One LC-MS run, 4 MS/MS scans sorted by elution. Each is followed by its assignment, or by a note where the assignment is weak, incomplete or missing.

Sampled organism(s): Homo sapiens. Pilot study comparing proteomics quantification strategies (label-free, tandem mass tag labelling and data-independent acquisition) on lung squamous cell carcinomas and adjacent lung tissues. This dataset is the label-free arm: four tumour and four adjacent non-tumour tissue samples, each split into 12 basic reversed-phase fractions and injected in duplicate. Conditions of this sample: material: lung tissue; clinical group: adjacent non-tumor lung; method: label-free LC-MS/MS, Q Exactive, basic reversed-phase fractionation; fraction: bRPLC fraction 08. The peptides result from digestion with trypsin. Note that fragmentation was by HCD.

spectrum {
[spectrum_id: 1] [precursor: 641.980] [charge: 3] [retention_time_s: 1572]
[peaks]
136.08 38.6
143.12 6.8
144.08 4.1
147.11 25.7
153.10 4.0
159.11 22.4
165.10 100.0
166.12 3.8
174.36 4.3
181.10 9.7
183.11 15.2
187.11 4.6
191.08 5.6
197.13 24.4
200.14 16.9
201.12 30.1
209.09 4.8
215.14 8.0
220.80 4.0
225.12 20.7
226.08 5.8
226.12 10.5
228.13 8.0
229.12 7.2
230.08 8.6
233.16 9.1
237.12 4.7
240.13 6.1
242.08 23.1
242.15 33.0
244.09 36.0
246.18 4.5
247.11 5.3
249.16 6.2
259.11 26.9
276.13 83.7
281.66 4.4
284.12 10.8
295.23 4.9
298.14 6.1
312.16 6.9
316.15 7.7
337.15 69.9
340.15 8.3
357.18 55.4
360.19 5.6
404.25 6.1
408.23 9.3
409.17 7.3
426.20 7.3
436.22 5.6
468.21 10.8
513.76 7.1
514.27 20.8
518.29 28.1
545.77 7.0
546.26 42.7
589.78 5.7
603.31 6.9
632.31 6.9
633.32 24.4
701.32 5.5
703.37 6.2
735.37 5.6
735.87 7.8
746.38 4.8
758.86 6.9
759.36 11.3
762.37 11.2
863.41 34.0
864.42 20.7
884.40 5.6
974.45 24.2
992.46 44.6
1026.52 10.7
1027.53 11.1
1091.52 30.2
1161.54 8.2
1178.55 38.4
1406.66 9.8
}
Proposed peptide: FQIQDISVETEDNKEK at M+1, 55% or FQIQ[Deamidated]DISVETEDNKEK, 35%
What each peak is (best match): y1 147.11; b2-NH3 259.11; b2 276.13; DIS-H2O internal 298.14; DIS internal 316.15; IQD internal 357.18; y3 404.25; y4 518.29; y9++ 546.26; y10++ 589.78; b5 632.31; y5 633.32; y13-H2O++ 758.86; y13-NH3++ 759.36; y6 762.37; y7 863.41; y8-H2O 974.45; y8 992.46; y9 1091.52; y10-NH3 1161.54; y10 1178.55; y12 1406.66

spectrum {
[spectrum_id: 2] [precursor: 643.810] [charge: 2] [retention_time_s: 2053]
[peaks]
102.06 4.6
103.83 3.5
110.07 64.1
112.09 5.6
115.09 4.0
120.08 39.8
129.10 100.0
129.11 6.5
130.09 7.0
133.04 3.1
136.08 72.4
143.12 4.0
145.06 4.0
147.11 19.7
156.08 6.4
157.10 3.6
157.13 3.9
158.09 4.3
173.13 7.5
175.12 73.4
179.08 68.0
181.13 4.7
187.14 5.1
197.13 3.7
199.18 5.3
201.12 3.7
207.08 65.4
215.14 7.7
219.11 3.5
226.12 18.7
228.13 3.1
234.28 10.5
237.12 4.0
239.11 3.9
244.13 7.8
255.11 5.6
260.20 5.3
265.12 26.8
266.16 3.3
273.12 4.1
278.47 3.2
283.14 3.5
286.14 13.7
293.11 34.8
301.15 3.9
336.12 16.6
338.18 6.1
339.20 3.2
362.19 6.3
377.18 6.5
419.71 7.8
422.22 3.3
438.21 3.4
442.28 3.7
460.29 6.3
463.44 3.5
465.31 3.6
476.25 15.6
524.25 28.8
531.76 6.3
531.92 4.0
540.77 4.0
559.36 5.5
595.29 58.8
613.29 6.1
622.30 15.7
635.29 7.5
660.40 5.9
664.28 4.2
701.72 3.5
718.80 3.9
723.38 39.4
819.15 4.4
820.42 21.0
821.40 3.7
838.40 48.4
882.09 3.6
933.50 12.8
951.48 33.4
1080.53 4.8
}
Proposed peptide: [Carbamyl]-YELDKAFSDR, 90%
Calculated monoisotopic mass: 1285.5939 Da
Intensity explained: 55%
Stretches of unproven order: S8-D9
What each peak is: imm E 102.06; imm R-NH3 112.09; imm F 120.08; imm R 129.11; imm Y 136.08; y1-NH3 158.09; y1 175.12; a1 179.08; b1 207.08; AF internal 219.11; DK internal 244.13; y2-NH3 273.12; b2 336.12; y6++ 362.19; y3 377.18; y7++ 419.71; y8++ 476.25; y4 524.25; y9-H2O++ 531.76; y9++ 540.77; y5 595.29; precursor-NH3++ 635.29; y6 723.38; y7 838.40; y8 951.48; y9 1080.53

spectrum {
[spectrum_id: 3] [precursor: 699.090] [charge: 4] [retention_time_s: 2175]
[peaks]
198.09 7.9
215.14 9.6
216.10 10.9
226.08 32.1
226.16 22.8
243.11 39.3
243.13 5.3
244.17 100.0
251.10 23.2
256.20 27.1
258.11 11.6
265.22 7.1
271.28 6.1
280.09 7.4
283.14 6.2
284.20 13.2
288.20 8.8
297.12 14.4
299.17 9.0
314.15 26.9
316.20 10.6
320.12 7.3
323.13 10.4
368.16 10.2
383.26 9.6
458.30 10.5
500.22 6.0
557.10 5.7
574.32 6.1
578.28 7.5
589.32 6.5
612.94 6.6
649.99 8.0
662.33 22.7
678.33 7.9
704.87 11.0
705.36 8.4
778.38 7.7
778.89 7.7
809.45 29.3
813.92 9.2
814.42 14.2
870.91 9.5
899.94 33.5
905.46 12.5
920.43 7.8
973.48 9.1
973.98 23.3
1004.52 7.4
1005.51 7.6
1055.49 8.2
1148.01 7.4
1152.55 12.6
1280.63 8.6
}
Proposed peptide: LANQAADYFGDAFKQC[Carbamidomethyl]QYKDTLPK at M+1, 90%
Calculated monoisotopic mass: 2791.3276 Da
Intensity explained: 41%
Stretches of unproven order: L1-N3, Q4-Y8, G10-D11, A12-F13, C16-D20, T21-L22, P23-K24
What each peak is: y2-H2O 226.16; y2 244.17; AAD internal 258.11; b3 299.17; ANQ internal 314.15; FGD internal 320.12; y4 458.30; y11++ 704.87; y13++ 813.92; y13++ isotope 814.42; y15++ 899.94; y16++ 973.48; y16++ isotope 973.98; y9 1152.55; y10 1280.63

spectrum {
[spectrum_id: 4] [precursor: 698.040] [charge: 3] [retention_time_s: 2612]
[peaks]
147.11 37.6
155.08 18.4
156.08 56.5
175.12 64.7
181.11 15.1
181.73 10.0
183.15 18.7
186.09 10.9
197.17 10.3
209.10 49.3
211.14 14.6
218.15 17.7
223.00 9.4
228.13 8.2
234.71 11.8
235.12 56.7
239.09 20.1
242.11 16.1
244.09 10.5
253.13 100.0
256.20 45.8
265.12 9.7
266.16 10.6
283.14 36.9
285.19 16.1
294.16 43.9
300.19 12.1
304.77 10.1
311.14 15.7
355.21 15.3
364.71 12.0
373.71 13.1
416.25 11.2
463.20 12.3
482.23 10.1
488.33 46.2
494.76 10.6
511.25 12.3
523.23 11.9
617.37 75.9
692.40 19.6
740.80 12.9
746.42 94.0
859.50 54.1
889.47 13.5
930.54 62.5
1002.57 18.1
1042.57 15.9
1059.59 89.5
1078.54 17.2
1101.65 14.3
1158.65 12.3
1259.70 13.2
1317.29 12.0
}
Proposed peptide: [Carbamyl]-KLQDFASTVEALEEGKKR, 99%
Calculated monoisotopic mass: 2091.0960 Da
Intensity explained: 41%
Stretches of unproven order: K1-L2, Q3-S7, G15-K17
What each peak is: y1 175.12; QD internal 244.09; b2 285.19; y5-H2O++ 300.19; y6-H2O++ 364.71; y6++ 373.71; y4 488.33; b4-NH3 511.25; y5 617.37; y6 746.42; y7 859.50; y8 930.54; y9 1059.59; y10 1158.65; y11 1259.70